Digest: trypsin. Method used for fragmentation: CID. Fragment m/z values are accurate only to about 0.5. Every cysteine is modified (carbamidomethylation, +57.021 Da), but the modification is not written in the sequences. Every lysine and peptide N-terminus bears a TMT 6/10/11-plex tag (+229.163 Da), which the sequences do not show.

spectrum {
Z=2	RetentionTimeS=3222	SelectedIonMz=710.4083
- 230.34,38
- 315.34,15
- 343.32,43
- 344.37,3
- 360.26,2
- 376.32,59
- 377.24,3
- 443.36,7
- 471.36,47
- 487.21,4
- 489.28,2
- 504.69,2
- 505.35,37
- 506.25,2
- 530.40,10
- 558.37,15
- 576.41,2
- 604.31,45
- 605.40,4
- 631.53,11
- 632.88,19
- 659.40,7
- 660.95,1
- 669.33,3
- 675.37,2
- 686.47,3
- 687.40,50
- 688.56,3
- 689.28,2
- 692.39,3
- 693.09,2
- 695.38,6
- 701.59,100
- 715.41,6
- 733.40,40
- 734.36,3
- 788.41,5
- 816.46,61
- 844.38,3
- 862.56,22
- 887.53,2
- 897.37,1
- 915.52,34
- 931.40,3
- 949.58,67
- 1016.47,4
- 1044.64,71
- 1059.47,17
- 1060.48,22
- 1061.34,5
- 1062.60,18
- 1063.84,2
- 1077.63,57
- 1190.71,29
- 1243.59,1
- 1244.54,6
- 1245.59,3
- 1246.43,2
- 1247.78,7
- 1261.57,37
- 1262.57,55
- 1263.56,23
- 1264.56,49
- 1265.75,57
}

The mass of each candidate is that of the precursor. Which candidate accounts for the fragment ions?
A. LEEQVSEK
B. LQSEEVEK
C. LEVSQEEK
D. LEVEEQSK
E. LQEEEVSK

Option B. Looking at matched b and y ions, we get 6 for A, 14 for B, 6 for C, 5 for D and 6 for E.

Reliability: near certain, 99%
Explained peaks:
376.32: y1
505.35: y2
604.31: y3
733.40: y4
862.56: y5
949.58: y6
1077.63: y7
343.32: b1
471.36: b2
558.37: b3
687.40: b4
816.46: b5
915.52: b6
1044.64: b7
715.41: y4-18
669.33: b4-18
315.34: a1
443.36: a2
530.40: a3
659.40: a4
788.41: a5
887.53: a6
701.59: precursor-18^2
377.24: y1 isotope
506.25: y2 isotope
605.40: y3 isotope
688.56: b4 isotope
734.36: y4 isotope